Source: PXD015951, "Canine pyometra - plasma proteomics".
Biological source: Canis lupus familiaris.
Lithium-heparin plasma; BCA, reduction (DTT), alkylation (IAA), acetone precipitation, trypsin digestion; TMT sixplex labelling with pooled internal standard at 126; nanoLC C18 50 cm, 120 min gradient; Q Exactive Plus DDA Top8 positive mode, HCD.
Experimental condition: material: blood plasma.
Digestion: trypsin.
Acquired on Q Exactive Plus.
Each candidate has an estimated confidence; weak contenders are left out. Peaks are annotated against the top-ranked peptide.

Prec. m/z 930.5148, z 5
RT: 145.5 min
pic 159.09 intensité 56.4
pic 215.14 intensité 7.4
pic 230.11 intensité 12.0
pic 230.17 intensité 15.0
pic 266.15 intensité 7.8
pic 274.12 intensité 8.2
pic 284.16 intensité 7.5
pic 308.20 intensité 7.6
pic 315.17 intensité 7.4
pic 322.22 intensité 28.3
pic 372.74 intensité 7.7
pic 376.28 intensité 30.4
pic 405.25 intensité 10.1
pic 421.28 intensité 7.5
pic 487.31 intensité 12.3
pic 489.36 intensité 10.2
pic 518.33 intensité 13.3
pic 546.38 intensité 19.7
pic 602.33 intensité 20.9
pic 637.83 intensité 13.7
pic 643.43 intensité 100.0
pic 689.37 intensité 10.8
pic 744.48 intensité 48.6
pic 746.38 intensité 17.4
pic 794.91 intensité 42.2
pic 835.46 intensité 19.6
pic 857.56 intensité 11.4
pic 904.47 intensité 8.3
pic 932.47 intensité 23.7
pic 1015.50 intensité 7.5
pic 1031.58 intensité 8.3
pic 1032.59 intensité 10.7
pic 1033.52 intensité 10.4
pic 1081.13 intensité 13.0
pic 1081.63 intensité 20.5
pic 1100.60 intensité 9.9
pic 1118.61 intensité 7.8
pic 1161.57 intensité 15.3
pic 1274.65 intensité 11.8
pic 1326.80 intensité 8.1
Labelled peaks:
159.09	W immonium
215.14	int IT
230.11	int TQ
230.17	whole tag
266.15	int PVS-H2O
274.12	int SW
284.16	int PVS
308.20	int LPP
315.17	int LSN
322.22	y4++
372.74	y5++
376.28	y1
405.25	int LPPP
421.28	int PPLL
487.31	b3
489.36	y2
518.33	int PPPLL
546.38	y3
602.33	b4
643.43	y4
689.37	b5
744.48	y5
746.38	b6
857.56	y6
904.47	a7
932.47	b7
1015.50	b8-H2O
1033.52	b8
1081.13	y18++
1081.63	y18++ 13C
1161.57	b9
1274.65	b10
1326.80	y10
Proposed peptides:
  [+229.1629]-SGLN[+0.9840]SGWTQLSNLLEVTGAESLPPPLLSTEPVSWITPGLK[+229.1629] 90%
Molecular formula: C206[13C]8H341N47[15N]2O65
Calculated monoisotopic mass: 4647.5093 Da
Matched intensity: 84%
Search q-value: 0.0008
Taxon: Canis lupus
Measured neutral mass: 4647.538 Da
Residues the ladder does not order: S1-L3, S11-L22, P23-E30, P31-W34